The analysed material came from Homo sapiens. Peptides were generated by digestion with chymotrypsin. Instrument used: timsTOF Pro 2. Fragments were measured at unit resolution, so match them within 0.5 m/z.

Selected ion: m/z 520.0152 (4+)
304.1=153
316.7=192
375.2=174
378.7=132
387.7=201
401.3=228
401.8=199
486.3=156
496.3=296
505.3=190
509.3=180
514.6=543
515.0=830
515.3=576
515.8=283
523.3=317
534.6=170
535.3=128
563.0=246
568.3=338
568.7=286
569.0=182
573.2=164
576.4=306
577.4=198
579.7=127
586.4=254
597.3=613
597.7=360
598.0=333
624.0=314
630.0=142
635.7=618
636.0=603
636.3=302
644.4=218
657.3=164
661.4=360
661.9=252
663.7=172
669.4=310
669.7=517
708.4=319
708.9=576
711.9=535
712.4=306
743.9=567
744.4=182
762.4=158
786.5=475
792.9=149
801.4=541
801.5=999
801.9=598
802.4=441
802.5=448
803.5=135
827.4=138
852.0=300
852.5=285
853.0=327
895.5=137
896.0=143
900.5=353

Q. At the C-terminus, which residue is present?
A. R, arginine.

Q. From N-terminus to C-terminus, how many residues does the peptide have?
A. It contains 19 residues.

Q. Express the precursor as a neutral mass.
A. First m/z − 1.00728, then × 4: 2076.032 Da.

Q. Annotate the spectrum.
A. y7 at 801.5, y17^3+ at 636.0, y13^2+ at 743.9, y18^3+ at 669.7, y12^2+ at 708.4, y5 at 576.4, y15^2+ at 852.0, y7^2+ at 401.3, b10-H2O^2+ at 509.3, b4 at 375.2, y16^2+ at 896.0, y10^2+ at 579.7

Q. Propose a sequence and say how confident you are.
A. ATDSTDAEEDKIPKKSSVR, near certain, 99%

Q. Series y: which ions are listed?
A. y5, y7, y10, y12, y13, y15, y16, y17 and y18.

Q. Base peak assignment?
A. m/z 801.5 is identified as y7, representing the last 7 residues (PKKSSVR), charge 1+.